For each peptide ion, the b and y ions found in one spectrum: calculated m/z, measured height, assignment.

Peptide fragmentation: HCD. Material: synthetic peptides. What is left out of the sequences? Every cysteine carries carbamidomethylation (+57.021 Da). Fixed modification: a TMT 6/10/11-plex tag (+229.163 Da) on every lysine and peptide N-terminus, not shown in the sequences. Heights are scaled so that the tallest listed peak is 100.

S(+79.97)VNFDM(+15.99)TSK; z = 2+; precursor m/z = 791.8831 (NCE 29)
376.276 8 y1
397.169 11 b1
463.308 10 y2
564.355 6 y3
610.280 4 b3
711.391 100 y4
757.348 4 b4
826.418 3 y5
872.375 10 b5
973.486 2 y6
1087.529 3 y7
1186.598 3 y8

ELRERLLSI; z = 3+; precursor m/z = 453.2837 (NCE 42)
132.102 59 y1
219.134 53 y2
301.205 3 y5^2
314.703 32 b3^2
332.218 6 y3
359.213 100 b1
365.727 6 y6^2
379.224 18 b4^2
443.777 76 y7^2
457.274 26 b5^2
472.297 26 b2
500.319 29 y8^2
513.817 12 b6^2
570.359 9 b7^2
730.446 12 y6
757.441 12 b4

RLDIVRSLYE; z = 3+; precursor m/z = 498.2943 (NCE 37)
148.060 17 y1
193.639 9 b1^2
250.181 1 b2^2
307.695 100 b3^2
311.124 13 y2
364.237 5 b4^2
386.271 3 b1
413.771 4 b5^2
491.822 4 b6^2
535.338 4 b7^2
591.880 4 b8^2
614.382 4 b3
667.341 5 y5
673.411 2 b9^2
727.466 2 b4
766.409 11 y6
826.535 2 b5
879.493 44 y7
994.520 4 y8
1107.604 4 y9

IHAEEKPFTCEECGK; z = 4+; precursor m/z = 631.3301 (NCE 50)
188.642 1 y1^2
217.152 2 y2^2
240.660 71 b2^2
276.179 21 b3^2
297.168 2 y3^2
340.700 27 b4^2
343.254 100 b1
376.276 38 y1
389.569 16 b6^3
405.221 14 b5^2
421.920 2 b7^3
433.297 99 y2
480.313 84 b2
551.350 24 b3
583.850 28 b6^2
593.328 50 y3
632.377 3 b7^2
680.393 25 b4
705.911 3 b8^2
722.370 14 y4
809.435 21 b5
851.413 4 y5

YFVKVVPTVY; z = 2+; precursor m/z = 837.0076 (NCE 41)
182.081 3 y1
281.150 6 y2
393.234 34 b1
479.250 5 y4
540.302 44 b2
548.352 100 b5^2
578.318 1 y5
597.886 64 b6^2
639.370 38 b3
646.413 2 b7^2
696.936 7 b8^2
996.628 36 b4
1095.697 13 b5
1194.765 5 b6

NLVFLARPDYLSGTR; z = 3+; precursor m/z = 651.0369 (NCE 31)
175.119 34 y1
276.167 1 y2
333.188 3 y3
344.213 12 b1
420.220 5 y4
454.727 9 y8^2
457.297 14 b2
522.332 38 b7^2
532.778 1 y9^2
533.304 6 y5
556.366 25 b3
568.296 1 y10^2
570.858 3 b8^2
624.838 4 y11^2
628.372 100 b9^2
696.367 64 y6
698.373 13 y12^2
703.434 30 b4
709.903 10 b10^2
747.907 7 y13^2
766.445 16 b11^2
804.449 12 y14^2
809.961 11 b12^2
811.394 5 y7
816.518 15 b5
838.472 15 b13^2
887.555 6 b6
888.996 21 b14^2
908.447 53 y8

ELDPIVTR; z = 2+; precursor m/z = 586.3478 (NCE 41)
175.119 27 y1
276.167 5 y2
359.213 23 b1
375.235 3 y3
472.297 12 b2
585.372 100 y5
587.324 73 b3
684.377 14 b4
700.399 1 y6
797.461 11 b5
813.483 2 y7
896.529 2 b6

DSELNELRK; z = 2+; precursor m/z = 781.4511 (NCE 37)
345.197 53 b1
376.276 59 y1
387.755 3 y4^2
432.229 12 b2
444.777 2 y5^2
501.319 21 y6^2
532.377 6 y2
561.272 34 b3
565.840 3 y7^2
593.817 16 b8^2
609.356 100 y8^2
645.461 44 y3
674.356 16 b4
774.503 6 y4
788.399 23 b5
888.546 9 y5
917.441 36 b6
1001.630 19 y6
1030.525 10 b7
1130.673 6 y7
1186.627 12 b8
1217.705 47 y8